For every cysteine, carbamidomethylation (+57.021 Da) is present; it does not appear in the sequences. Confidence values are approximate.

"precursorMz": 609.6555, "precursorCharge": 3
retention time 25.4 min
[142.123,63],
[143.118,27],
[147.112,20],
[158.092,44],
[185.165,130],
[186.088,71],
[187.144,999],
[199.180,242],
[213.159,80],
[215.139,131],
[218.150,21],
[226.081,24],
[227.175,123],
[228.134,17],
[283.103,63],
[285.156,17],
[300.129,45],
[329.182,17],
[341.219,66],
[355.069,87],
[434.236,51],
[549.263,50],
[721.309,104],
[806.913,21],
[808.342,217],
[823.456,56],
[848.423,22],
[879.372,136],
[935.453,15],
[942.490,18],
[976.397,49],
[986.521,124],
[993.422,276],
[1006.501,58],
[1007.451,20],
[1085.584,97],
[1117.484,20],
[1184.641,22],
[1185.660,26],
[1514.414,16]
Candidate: TIENGQVVYSRPHQAK
Est. probability: 90%
PTMs: none; Elemental formula: C79H127N25O25; Explained intensity: 46%; Backbone bonds with an ion: 7 of 15; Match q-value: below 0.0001; From protein: 50S ribosomal protein L32 (rpmF, A0ACD4B1I9); Residues: 32-47
Fragment annotation:
147.112 y1+
158.092 internal GQ-CO
186.088 internal GQ
187.144 a2+
215.139 b2+
218.150 y2+
228.134 internal QV
285.156 internal GQV
300.129 internal NGQ
329.182 y3-NH3+
806.913 y14++
823.456 y7+
986.521 y8+
1085.584 y9+
1184.641 y10+

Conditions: Organism(s): Microbacterium sp. The sample: strain: Viu2A. Proteins were digested with trypsin. The mass spectrometer was Q Exactive HF.